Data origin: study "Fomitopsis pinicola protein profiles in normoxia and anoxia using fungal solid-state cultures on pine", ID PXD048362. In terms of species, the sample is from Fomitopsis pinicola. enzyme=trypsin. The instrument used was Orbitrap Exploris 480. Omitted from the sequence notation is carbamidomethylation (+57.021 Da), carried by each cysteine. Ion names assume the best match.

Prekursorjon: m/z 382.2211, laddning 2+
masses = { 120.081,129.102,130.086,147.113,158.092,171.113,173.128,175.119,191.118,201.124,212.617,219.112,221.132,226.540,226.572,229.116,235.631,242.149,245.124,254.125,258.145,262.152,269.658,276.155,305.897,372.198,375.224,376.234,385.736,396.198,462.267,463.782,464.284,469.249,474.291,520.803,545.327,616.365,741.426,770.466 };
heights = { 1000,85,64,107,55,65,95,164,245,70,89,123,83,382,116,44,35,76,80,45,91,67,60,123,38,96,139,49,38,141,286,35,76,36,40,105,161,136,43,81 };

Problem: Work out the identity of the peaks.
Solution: y1 +K = 147.113; y2 +E = 276.155; y3 +V = 375.224; y4 +V = 474.291; y5 +A = 545.327; y6 +A = 616.365; b2 +FA = 219.112; y1-H2O = 129.102; y1-NH3 = 130.086; y2-H2O = 258.145; a2 = 191.118; a3 = 262.152; int(AV) = 171.113; int(VE-CO) = 201.124; int(VE) = 229.116; int(AAV) = 242.149; Imm-F = 120.081

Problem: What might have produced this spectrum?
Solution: FAAVVEK
Conf.: very strong
Also possible: -